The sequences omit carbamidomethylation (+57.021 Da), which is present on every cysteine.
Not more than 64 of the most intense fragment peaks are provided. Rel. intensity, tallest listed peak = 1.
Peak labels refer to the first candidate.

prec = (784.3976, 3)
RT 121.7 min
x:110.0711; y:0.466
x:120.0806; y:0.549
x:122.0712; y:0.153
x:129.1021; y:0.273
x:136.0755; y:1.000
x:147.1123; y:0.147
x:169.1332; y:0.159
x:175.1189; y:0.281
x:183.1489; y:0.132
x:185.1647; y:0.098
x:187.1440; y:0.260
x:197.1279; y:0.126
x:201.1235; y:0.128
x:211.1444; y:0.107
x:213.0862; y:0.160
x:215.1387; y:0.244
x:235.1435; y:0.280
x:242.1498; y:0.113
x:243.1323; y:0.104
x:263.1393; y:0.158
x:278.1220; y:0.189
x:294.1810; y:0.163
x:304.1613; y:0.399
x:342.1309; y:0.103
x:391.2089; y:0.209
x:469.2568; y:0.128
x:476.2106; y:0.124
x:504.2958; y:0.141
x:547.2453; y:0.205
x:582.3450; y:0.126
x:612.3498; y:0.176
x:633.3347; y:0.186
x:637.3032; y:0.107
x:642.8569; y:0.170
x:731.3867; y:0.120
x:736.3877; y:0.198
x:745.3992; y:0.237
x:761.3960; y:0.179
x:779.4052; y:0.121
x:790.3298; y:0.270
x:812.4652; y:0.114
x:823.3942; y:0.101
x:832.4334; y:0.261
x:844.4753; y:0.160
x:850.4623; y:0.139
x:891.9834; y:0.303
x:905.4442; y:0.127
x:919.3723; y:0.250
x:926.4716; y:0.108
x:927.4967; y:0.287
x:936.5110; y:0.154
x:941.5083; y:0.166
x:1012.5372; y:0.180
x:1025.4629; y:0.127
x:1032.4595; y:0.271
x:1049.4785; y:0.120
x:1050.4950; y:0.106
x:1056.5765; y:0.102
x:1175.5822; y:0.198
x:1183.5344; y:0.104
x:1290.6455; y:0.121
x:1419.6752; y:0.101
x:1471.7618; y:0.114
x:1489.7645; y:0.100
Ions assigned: y(1) +K (147.11) | y(5) (637.30) | y(7) +SV (823.39) | y(9) +SD (1025.46) | y(11) +SA (1183.53) | b(2) +VY (263.14) | b(6) (731.39) | b(7) +I (844.48) | y(1)-H2O (129.10) | a(2) (235.14) | int. AFLH (469.26) | immonium H (110.07) | immonium F (120.08) | immonium Y (136.08)
Best hit: VYAFLHIPVQSASDSVLMDMK
Posterior probability: 99%
Chemical formula: C106H167N25O31S2
Error: +0.4 ppm
Matched intensity: 30%
Cleavages seen: 8 of 20
Protein: Threonylcarbamoyladenosine tRNA methylthiotransferase (Cdkal1, Q91WE6)
Location: 313-333
Species: Mus musculus
Neutral mass: 2350.171 Da
Residues whose order the peaks leave open: V1-Y2, A3-H6, P8-Q10, S11-A12, S13-D14, S15-V16, L17-M20

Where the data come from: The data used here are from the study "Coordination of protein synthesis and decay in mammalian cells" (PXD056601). Taxonomy: Mus musculus. Enzyme: trypsin. Spectra were acquired by HCD fragmentation; the instrument was Orbitrap Exploris 480.